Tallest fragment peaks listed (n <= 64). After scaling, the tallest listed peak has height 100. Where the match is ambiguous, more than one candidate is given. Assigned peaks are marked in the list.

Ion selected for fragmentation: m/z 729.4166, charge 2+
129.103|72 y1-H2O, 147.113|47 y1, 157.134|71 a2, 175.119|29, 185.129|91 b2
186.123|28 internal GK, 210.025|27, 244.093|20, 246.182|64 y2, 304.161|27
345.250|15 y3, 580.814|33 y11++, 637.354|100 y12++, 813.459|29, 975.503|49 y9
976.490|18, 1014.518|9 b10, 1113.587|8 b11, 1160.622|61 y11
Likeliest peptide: AIIGKEEGDTVVVK
Confidence in the match: 99%
Other contenders: n/a
Molecular formula: C64H112N16O22; Calculated monoisotopic mass: 1456.8137 Da; Share of listed intensity explained: 81%; Cleavages seen: 7 of 13; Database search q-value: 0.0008; Species: Pseudomonas putida

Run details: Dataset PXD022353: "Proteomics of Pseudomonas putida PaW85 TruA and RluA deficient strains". The sample is from Pseudomonas putida KT2440. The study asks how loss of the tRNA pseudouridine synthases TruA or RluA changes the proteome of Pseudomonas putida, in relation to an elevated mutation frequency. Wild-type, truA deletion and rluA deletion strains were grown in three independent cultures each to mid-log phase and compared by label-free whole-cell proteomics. Recorded for this sample: strain: PaW85 (KT2440 isogenic); material: whole cells; genotype: rluA deletion; medium: M9 glucose + casamino acids; time: mid-log phase. Digestion of the proteins employed trypsin. What were the spectra measured on? LTQ Orbitrap XL.